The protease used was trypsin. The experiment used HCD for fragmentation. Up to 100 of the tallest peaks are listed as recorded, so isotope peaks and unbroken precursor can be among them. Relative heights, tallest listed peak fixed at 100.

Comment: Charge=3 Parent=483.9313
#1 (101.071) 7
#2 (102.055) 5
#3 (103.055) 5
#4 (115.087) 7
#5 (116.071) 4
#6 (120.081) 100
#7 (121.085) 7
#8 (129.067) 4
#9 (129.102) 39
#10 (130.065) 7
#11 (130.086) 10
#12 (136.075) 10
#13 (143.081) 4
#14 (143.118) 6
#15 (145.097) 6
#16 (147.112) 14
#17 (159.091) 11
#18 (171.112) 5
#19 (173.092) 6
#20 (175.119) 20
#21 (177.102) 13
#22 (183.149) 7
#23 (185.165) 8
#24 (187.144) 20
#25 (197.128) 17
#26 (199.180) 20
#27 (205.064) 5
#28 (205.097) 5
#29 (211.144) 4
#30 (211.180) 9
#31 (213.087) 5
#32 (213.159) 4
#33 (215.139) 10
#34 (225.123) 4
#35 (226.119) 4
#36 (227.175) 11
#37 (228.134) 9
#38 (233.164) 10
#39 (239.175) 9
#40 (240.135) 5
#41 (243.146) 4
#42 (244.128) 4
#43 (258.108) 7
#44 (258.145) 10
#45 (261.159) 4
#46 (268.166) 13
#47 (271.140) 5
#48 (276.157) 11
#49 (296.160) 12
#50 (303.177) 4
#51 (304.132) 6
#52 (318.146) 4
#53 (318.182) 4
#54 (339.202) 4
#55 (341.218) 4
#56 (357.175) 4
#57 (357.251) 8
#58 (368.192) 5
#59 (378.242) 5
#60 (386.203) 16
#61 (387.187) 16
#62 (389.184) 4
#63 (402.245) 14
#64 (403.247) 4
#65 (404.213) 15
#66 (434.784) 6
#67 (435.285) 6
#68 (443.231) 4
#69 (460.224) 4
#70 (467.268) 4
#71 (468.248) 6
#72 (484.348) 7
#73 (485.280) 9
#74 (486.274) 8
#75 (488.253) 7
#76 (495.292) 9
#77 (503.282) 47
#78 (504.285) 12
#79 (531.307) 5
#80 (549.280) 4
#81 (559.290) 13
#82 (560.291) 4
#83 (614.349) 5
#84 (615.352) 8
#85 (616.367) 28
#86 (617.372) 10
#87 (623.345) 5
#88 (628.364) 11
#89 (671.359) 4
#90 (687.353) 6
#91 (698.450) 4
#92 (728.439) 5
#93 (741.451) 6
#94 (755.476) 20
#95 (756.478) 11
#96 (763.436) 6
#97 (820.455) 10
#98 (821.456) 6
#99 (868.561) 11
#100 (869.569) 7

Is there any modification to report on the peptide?
No, nothing to report.

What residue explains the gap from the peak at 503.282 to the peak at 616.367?
The observed gap, 113.085, agrees with the residue mass of leucine or isoleucine (L/I), 113.084.

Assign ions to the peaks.
m/z 101.071: imm(Q)
m/z 102.055: imm(E)
m/z 120.081: imm(F)
m/z 121.085: imm(F)+i
m/z 129.102: a2
m/z 130.086: y1-NH3
m/z 147.112: y1
m/z 258.145: y2-H2O
m/z 276.157: y2
m/z 318.182: internal-GFL
m/z 341.218: internal-LVQ
m/z 357.175: internal-VQE
m/z 386.203: y3-H2O
m/z 387.187: y3-NH3
m/z 404.213: y3
m/z 503.282: y4
m/z 504.285: y4+i
m/z 559.290: b6
m/z 560.291: b6+i
m/z 616.367: y5
m/z 617.372: y5+i
m/z 687.353: b8
m/z 763.436: y6
m/z 820.455: y7
m/z 821.456: y7+i

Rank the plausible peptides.
VGMLASAGFLVQEK
Estimated confidence: 0.99

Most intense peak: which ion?
You are looking at imm(F) at m/z 120.081, which corresponds to the immonium ion of phenylalanine.

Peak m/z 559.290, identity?
m/z 559.290 = b6; the first 6 residues (VGMLAS), charge 1+.